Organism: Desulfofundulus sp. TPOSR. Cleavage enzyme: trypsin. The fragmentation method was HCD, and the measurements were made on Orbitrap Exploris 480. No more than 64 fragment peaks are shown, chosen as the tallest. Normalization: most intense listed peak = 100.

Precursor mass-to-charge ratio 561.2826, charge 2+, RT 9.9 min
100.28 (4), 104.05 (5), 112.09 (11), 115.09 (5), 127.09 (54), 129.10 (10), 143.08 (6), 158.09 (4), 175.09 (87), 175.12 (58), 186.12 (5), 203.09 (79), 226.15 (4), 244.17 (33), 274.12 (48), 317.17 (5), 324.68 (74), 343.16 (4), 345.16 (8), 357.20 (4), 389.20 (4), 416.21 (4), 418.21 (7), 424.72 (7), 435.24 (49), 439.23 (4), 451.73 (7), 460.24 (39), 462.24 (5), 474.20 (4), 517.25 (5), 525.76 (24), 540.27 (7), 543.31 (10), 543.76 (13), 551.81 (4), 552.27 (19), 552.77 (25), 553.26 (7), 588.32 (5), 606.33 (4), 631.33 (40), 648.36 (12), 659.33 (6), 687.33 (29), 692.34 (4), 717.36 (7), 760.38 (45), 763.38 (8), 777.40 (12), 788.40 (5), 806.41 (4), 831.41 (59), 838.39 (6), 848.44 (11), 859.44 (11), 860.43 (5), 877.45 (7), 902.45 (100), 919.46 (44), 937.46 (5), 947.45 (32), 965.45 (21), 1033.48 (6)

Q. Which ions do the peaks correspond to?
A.
175.12  y1
435.24  y3
648.36  y5
324.68  y5(2+)
777.40  y6
389.20  y6(2+)
848.44  y7
424.72  y7(2+)
460.24  y8(2+)
525.76  y9(2+)
203.09  b2
274.12  b3
345.16  b4
474.20  b5
687.33  b7
947.45  b9
158.09  y1-17
418.21  y3-17
631.33  y5-17
760.38  y6-17
831.41  y7-17
416.21  y7-17(2+)
902.45  y8-17
451.73  y8-17(2+)
517.25  y9-17(2+)
175.09  a2
317.17  a4
659.33  a7
552.27  parent-18(2+)
552.77  parent-17(2+)
115.09  AA-28 internal
143.08  AA internal
104.05  imm(M)
112.09  imm(R-17)

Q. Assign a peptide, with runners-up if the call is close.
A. AMAAEGRPYR - 99%

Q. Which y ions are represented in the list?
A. y1, y3, y5, y6, y7, y8 and y9.

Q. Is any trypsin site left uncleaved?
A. The peptide contains none.

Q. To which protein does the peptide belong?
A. Phosphoribosylamine--glycine ligase (purD, A0A6N7IU77, Desulfofundulus thermobenzoicus), residues 256 to 265; the same sequence is also encoded elsewhere (other genes: 1).